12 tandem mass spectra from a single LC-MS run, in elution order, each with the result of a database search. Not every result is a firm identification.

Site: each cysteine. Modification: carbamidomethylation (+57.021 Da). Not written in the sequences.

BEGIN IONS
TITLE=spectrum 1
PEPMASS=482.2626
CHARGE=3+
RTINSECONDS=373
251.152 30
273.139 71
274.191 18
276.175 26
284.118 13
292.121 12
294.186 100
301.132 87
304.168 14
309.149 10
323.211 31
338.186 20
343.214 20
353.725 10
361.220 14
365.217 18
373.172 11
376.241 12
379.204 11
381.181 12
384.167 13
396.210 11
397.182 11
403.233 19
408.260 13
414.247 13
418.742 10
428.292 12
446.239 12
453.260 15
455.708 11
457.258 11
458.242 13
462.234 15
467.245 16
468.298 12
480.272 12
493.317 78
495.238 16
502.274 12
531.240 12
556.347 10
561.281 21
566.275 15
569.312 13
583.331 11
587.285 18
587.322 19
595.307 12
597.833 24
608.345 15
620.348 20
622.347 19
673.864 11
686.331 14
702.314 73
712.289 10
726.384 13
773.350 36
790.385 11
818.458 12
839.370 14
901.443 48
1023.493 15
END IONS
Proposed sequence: LHSVRDEDAKFK 0.70
Neutral mass: 1443.766 Da
Ions assigned: y2 +FK (294.19), y4 +AK (493.32), y5 +D (608.35), b2 +LH (251.15), b3 +S (338.19), b9 (1023.49), y2-H2O (276.18)

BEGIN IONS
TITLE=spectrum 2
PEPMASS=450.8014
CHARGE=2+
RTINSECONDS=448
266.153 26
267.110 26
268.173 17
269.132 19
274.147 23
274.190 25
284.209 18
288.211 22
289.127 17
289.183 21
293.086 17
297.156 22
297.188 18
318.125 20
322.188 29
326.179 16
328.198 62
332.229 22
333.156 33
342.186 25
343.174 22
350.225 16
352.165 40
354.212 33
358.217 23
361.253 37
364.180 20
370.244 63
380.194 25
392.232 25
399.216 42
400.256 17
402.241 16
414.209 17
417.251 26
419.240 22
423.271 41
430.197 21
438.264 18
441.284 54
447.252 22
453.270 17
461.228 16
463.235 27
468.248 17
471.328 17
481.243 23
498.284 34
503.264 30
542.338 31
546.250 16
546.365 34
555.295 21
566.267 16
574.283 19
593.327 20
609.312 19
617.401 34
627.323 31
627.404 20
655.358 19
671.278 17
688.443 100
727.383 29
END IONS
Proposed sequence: LVAAGKLTK 0.55
Neutral mass: 899.588 Da
Ions assigned: y5 (546.37), y6 +A (617.40), y7 +A (688.44), y4-H2O (471.33)

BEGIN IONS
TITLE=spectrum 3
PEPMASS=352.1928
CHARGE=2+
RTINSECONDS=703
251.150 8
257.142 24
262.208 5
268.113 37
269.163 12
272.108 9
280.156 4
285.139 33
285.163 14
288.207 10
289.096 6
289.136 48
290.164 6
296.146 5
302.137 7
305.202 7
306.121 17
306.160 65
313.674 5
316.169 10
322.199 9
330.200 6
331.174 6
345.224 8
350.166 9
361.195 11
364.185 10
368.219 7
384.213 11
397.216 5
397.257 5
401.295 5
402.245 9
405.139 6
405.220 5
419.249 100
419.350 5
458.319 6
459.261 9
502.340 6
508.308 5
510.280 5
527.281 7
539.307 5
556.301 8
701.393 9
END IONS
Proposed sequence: unidentified
Neutral mass: 702.371 Da

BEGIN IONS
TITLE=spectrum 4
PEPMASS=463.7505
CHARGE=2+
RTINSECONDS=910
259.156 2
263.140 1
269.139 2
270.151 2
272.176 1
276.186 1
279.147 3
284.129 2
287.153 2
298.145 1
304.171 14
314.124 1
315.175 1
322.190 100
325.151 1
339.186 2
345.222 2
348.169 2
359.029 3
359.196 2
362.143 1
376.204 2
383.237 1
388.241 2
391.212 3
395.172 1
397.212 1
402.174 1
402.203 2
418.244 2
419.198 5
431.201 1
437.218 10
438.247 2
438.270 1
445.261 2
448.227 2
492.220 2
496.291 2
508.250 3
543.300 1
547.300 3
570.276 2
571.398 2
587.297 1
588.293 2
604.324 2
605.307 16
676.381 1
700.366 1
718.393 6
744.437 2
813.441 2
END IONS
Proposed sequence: no reliable match
Neutral mass: 925.486 Da

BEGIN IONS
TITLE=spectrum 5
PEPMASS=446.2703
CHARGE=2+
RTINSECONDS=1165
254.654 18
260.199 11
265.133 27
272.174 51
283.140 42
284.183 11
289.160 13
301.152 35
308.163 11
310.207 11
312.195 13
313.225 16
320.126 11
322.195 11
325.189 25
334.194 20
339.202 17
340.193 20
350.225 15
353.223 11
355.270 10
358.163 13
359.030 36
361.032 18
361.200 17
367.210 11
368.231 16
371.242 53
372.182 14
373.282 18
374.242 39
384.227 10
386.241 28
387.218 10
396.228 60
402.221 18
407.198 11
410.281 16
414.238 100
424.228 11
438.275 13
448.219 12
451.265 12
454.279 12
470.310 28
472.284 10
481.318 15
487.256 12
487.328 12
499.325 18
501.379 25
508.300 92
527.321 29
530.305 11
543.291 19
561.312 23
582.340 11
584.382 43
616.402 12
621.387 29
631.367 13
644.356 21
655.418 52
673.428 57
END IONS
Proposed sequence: AFGDKLLK 0.75
Neutral mass: 890.526 Da
Ions assigned: y2 +LK (260.20), y3 +L (373.28), y4 +K (501.38), y5 +D (616.40), y6 +G (673.43), y3-H2O (355.27), y6-H2O (655.42), b6-NH3²⁺ (308.16)

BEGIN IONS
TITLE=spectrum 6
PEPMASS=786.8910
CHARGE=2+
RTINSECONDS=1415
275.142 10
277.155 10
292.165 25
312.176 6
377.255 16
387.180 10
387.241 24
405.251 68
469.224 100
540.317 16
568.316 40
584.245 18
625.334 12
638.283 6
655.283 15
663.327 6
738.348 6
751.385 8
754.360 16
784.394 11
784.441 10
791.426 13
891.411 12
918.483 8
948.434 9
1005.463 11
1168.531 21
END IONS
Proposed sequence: none found
Neutral mass: 1571.767 Da

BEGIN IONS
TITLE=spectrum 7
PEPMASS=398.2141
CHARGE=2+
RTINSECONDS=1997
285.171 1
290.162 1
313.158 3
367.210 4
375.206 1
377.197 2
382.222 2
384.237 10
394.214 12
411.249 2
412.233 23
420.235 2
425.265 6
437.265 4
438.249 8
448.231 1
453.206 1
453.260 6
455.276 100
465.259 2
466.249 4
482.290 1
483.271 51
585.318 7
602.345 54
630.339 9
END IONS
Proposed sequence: no reliable match
Neutral mass: 794.414 Da

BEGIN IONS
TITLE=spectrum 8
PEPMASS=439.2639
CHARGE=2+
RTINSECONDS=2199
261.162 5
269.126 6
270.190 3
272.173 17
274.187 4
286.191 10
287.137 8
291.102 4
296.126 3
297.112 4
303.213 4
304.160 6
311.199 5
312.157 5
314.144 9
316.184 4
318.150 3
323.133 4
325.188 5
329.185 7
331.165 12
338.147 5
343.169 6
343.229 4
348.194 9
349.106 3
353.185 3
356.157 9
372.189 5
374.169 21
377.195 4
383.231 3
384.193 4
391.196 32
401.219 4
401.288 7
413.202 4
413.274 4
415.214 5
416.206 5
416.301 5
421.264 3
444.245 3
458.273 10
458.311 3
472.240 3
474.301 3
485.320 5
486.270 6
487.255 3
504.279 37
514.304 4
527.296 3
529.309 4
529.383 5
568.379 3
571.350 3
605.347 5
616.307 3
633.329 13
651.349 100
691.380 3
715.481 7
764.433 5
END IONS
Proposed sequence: LIFISER 0.95
Mods: none | Precursor error: +7.2 ppm | Neutral mass: 876.513 Da
Ions assigned: y2 +ER (304.16), y3 +S (391.20), y4 +I (504.28), y5 +F (651.35), y6 +I (764.43), y2-NH3 (287.14), y3-NH3 (374.17), y4-H2O (486.27), y4-NH3 (487.26), internal IF (261.16), internal FIS (348.19)

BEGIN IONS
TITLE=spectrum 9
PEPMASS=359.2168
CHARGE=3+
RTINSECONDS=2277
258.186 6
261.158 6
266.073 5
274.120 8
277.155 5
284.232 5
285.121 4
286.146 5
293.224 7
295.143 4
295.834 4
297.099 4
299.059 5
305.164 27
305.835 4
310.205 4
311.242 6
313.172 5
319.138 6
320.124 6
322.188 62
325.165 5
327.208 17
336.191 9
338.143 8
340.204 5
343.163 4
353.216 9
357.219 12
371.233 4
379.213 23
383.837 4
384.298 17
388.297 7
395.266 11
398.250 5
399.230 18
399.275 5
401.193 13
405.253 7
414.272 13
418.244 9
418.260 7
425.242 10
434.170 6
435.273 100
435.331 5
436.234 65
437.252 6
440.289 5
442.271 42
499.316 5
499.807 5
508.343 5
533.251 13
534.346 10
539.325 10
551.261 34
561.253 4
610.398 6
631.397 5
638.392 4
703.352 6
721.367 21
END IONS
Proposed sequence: no peptide assigned
Neutral mass: 1074.629 Da

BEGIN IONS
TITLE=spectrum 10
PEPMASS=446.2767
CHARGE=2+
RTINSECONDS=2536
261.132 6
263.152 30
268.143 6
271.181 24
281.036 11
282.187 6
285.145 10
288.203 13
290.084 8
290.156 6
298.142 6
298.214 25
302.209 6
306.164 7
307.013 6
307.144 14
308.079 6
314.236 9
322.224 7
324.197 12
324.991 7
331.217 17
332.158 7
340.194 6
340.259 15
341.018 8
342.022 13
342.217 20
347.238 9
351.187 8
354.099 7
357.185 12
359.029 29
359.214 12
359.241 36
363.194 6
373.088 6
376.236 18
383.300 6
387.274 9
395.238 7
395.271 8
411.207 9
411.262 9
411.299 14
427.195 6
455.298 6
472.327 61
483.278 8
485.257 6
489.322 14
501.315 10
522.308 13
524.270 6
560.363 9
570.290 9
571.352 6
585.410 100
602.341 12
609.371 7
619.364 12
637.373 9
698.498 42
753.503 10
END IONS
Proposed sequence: not identified
Neutral mass: 890.539 Da

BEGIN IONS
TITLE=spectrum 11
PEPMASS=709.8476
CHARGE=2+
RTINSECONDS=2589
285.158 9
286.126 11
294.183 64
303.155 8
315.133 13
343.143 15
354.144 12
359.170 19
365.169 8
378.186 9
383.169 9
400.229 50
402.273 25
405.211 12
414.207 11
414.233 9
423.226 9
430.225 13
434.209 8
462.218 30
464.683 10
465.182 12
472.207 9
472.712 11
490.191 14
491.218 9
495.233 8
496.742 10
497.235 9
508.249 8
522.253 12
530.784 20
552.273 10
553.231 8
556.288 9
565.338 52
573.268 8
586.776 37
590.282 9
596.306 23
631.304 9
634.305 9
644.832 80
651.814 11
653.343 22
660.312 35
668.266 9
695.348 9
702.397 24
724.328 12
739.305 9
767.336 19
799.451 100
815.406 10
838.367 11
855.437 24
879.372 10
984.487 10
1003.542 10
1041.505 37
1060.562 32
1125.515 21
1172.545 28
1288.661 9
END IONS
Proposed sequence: none found
Neutral mass: 1417.681 Da

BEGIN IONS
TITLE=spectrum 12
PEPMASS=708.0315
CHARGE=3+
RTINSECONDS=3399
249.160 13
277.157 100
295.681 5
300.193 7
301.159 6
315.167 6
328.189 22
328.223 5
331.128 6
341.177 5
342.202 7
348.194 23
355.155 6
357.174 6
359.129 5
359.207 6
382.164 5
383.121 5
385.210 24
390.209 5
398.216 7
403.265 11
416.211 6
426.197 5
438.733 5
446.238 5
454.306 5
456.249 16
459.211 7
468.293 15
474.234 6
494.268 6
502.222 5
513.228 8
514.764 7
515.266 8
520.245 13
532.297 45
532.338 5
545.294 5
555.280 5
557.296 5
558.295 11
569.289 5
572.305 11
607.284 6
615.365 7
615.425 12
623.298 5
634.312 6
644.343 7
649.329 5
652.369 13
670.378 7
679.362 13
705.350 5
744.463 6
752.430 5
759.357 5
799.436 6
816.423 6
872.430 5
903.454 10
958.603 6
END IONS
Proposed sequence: YLAGDSLSLADLSHFPLM(+15.99)R 0.90
Mods: oxidation on M18 | Precursor error: +7.6 ppm | Neutral mass: 2121.073 Da
Ions assigned: y4 (532.30), y5 +F (679.36), y6 +H (816.42), y7 +S (903.45), b2 +YL (277.16), b3 +A (348.19), b5 +GD (520.25), b6 +S (607.28), y4-CH4SO (468.29), y4-NH3 (515.27), y5-CH4SO (615.37), y6-CH4SO (752.43), a2 (249.16), internal AGDS (331.13)

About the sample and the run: The sample was sourced from Hordeum vulgare. The study characterises the proteome of barley mitotic metaphase chromosomes purified by flow cytometric sorting, testing several nuclease-assisted protein extraction and peptide fractionation protocols. Enrichment of chromosomal proteins was assessed against the original root-tip homogenate and the chromosome-depleted fraction. Formaldehyde-fixed flow-sorted chromosomes were decrosslinked by heat, DNA digested by nuclease, proteins digested with trypsin in-gel or in-solution, peptides fractionated by SCX or reversed-phase microgradient, then nanoLC-MS/MS on a maXis UHR-Q-TOF, top-5 data-dependent CID. The sample: strain: Morex. Enzymatic digestion was performed using trypsin. MS used: maXis.